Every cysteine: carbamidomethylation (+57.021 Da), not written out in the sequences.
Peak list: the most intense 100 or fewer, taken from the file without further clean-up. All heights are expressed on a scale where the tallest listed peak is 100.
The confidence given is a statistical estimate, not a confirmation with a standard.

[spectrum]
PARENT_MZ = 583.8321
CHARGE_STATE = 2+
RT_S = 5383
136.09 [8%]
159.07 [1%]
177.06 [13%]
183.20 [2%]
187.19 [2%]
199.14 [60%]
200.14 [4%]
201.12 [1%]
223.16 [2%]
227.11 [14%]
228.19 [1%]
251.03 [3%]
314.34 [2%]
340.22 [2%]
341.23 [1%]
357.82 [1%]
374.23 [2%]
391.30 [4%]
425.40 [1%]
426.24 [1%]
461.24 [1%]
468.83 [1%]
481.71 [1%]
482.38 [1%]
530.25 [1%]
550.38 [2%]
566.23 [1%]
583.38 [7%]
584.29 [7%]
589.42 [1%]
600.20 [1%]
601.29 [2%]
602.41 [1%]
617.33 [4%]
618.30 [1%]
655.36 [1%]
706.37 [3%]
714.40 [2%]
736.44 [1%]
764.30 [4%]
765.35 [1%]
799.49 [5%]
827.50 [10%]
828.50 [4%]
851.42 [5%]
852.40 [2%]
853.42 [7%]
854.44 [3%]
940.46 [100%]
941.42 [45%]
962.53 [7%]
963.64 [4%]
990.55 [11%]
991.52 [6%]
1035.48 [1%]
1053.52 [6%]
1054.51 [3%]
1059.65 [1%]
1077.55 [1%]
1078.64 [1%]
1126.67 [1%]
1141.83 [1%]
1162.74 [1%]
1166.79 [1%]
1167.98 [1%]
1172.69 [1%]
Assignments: y8 = 940.46 | a2 = 199.14 | y8 13C = 941.42 | b2 = 227.11 | y2 = 177.06 | b8 = 990.55 | b7 = 827.50 | immonium Y = 136.09 | a8 = 962.53 | y7 = 853.42 | y9 = 1053.52 | b8 13C = 991.52 | a7 = 799.49 | b7 13C = 828.50 | b5 = 617.33 | y9 13C = 1054.51 | y6 = 706.37 | y7 13C = 854.44 | y3 = 340.22 | b5 13C = 618.30
Peptide candidates:
#1 LISFRPIYSA 99%
Modified residues: none
Molecular formula: C56H87N13O14
Precursor error: +0.1 ppm
Matched intensity: 80%
Protein's organism: Danio rerio
Observed mass: 1165.650 Da
Order not shown by the fragments: P6-I7, S9-A10

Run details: Sample species: Danio rerio. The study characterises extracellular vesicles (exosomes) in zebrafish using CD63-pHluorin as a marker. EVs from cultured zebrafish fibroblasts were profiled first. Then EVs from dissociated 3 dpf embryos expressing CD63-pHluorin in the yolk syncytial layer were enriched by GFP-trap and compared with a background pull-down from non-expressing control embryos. Recorded for this sample: material: extracellular vesicles. Digestion was done with trypsin. These are HCD spectra acquired on LTQ Orbitrap. Expect fragment mass errors of up to 0.5 m/z.